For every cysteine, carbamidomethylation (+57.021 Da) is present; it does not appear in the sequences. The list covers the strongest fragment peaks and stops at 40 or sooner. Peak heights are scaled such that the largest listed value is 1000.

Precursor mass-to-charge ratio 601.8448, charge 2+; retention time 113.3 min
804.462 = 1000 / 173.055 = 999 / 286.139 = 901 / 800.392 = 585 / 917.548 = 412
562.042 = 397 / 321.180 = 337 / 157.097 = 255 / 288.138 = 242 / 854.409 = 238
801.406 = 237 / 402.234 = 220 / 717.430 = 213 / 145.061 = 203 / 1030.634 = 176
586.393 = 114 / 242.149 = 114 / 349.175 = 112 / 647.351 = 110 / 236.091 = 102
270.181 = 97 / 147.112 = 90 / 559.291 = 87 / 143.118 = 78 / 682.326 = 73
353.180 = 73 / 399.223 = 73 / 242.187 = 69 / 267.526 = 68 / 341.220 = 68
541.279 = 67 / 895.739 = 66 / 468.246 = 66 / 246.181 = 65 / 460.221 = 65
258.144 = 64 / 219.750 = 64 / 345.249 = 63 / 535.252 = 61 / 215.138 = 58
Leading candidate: [Carbamyl]-ELISMIQVVK (prob. 99%)
Modifications: carbamylation on the N-terminus
Monoisotopic mass: 1201.6740 Da
Error: +0.8 ppm
Backbone bonds with an ion: 8 of 9
Taxon: Homo sapiens
Stretches of unproven order: I6-Q7
Peak labels: 804.462 y7, 173.055 b1, 286.139 b2, 917.548 y8, 717.430 y6, 145.061 a1, 1030.634 y9, 586.393 y5, 242.149 int(IQ), 147.112 y1, 399.223 b3, 341.220 int(IQV), 468.246 b4-18, 246.181 y2, 460.221 int(SMIQ), 258.144 a2, 345.249 y3

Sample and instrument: Species of origin: Homo sapiens. Conditions of this sample: strain: NB4; material: cells; medium: RPMI-1640; method: label-free nanoLC-MS/MS, Q Exactive, Top10 HCD. Proteolysis was carried out with trypsin. Precursor fragmentation: HCD.